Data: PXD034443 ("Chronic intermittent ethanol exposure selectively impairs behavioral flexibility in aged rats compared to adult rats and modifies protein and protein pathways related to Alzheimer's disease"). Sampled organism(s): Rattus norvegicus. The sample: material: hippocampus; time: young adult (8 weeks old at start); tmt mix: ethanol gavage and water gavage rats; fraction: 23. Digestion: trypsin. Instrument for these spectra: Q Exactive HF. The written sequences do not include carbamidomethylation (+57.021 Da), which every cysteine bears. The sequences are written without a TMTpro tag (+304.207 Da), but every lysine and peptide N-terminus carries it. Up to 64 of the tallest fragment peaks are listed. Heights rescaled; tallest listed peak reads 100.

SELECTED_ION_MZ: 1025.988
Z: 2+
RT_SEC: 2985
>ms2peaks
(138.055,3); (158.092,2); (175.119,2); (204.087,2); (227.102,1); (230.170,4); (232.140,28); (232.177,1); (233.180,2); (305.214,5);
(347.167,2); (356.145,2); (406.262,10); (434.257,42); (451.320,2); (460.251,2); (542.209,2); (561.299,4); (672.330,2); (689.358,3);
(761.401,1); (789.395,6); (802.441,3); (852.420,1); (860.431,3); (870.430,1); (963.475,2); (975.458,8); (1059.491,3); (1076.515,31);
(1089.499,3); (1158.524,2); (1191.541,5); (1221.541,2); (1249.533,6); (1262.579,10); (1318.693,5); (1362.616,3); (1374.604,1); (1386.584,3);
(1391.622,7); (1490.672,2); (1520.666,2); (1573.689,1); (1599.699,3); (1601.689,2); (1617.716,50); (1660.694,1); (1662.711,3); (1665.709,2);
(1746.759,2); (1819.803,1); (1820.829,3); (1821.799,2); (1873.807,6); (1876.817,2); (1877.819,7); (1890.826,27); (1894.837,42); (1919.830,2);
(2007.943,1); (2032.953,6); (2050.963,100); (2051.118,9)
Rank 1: EPEEADNCIQTLDGR
Estimated probability: 0.99
Could also be: none
Mods: only the fixed ones
Formula: C77[13C]7H136N22[15N]2O33S
Theoretical neutral mass: 2049.9598 Da
Share of listed intensity explained: 71%
Protein: 17S U2 SnRNP complex component HTATSF1 (Htatsf1, A6KSQ2)
Protein positions: 321-335
Measured neutral mass: 2049.961 Da
Peaks accounted for:
- 158.092: y1-NH3
- 175.119: y1
- 227.102: internal PE
- 232.140: y2
- 305.214: cleaved tag
- 347.167: y3
- 356.145: internal PEE
- 406.262: a1
- 434.257: b1
- 460.251: y4
- 542.209: internal PEEAD
- 561.299: y5
- 672.330: y6-NH3
- 689.358: y6
- 761.401: a4
- 789.395: b4
- 802.441: y7
- 860.431: b5
- 975.458: b6
- 1059.491: y9-NH3
- 1076.515: y9
- 1089.499: b7
- 1191.541: y10
- 1221.541: a8
- 1249.533: b8
- 1262.579: y11
- 1362.616: b9
- 1374.604: y12-NH3
- 1391.622: y12
- 1490.672: b10
- 1520.666: y13
- 1599.699: y14-H2O
- 1617.716: y14
- 2050.963: precursor